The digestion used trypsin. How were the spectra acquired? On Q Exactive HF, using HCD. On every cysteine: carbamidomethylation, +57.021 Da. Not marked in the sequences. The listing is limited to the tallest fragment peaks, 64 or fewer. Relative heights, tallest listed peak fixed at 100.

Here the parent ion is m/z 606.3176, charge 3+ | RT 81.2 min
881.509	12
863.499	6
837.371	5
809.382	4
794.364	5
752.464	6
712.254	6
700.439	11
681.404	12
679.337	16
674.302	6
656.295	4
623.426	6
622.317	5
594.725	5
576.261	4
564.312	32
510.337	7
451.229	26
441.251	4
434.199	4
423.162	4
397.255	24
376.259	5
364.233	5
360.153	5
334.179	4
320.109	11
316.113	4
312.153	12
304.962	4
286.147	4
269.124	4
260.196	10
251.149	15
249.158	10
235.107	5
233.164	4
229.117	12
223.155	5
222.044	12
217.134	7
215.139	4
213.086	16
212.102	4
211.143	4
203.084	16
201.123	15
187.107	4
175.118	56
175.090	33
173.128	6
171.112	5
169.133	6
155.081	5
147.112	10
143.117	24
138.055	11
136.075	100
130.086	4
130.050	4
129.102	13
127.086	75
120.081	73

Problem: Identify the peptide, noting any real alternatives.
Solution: {"FPDVASGYVEEIIHLK": "99%"}

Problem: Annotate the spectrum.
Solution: 136.075 Y immonium; 120.081 F immonium; 397.255 y3; 129.102 y1-H2O; 881.509 y7; 312.153 int(PDV); 147.112 y1; 260.196 y2; 217.134 a2; 510.337 y4; 623.426 y5; 863.499 y7-H2O; 752.464 y6; 360.153 b3; 364.233 int(IIH); 837.371 b8; 441.251 y7(2+); 656.295 b7-H2O; 130.086 y1-NH3; 809.382 a8

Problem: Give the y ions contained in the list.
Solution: y1, y2, y3, y4, y5, y6 and y7.